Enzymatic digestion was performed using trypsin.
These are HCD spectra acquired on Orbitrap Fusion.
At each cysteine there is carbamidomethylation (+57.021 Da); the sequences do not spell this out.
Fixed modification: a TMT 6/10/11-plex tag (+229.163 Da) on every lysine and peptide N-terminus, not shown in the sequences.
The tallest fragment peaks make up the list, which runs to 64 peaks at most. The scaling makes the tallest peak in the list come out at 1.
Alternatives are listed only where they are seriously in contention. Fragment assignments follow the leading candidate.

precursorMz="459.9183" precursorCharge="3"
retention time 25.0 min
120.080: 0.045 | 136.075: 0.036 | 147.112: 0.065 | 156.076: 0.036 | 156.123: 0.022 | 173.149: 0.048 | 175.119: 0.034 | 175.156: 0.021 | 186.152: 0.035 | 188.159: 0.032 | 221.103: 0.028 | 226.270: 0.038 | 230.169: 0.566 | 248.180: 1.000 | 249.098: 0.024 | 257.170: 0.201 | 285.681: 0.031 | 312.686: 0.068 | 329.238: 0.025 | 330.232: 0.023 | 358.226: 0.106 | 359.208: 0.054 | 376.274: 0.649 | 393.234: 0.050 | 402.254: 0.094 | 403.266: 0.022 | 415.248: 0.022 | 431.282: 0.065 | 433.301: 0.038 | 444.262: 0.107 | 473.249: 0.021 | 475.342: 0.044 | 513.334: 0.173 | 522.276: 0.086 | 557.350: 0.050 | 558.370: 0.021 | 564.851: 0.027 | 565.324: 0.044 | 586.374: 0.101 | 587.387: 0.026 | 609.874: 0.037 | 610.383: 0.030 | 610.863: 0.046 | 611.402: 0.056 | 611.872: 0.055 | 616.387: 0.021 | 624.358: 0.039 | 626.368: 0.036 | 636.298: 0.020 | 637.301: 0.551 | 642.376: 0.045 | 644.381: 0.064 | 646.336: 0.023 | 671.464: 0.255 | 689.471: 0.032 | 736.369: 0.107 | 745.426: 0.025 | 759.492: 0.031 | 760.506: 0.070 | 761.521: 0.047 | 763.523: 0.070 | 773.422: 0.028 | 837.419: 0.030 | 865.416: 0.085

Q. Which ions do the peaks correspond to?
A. y1 (376.274) | y2 (513.334) | y2++ (257.170) | y3 (642.376) | b1 (393.234) | b2 (522.276) | b3 (637.301) | b4 (736.369) | b5 (865.416) | y3-H2O++ (312.686) | a5 (837.419) | Y immonium (136.075) | whole tag (230.169)

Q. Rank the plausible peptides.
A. YEDVEHK (prob. 0.99)

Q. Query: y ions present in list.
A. y1, y2 and y3.

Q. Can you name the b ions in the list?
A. b1, b2, b3, b4 and b5.